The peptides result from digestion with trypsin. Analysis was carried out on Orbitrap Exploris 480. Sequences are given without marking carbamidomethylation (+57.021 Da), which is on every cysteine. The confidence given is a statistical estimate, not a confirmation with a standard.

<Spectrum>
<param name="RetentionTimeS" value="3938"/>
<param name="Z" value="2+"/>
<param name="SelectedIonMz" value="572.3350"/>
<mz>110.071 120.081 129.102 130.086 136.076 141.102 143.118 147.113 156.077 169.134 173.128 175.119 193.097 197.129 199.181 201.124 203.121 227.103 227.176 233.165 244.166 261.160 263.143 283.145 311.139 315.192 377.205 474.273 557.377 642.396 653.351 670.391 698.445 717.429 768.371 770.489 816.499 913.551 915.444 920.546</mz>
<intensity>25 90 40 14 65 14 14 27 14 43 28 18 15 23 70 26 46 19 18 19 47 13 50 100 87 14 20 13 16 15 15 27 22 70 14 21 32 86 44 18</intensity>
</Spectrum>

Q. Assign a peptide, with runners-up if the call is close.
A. MVPVGGLFVPK
Probability: 99%

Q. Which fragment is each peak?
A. 120.081 [immonium F]; 913.551 [y9]; 717.429 [y7]; 244.166 [y2]; 203.121 [a2]; 129.102 [y1-H2O]; 816.499 [y8]; 147.113 [y1]; 130.086 [y1-NH3]

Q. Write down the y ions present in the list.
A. y1, y2, y7, y8 and y9.

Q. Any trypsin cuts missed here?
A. Missed sites: 0.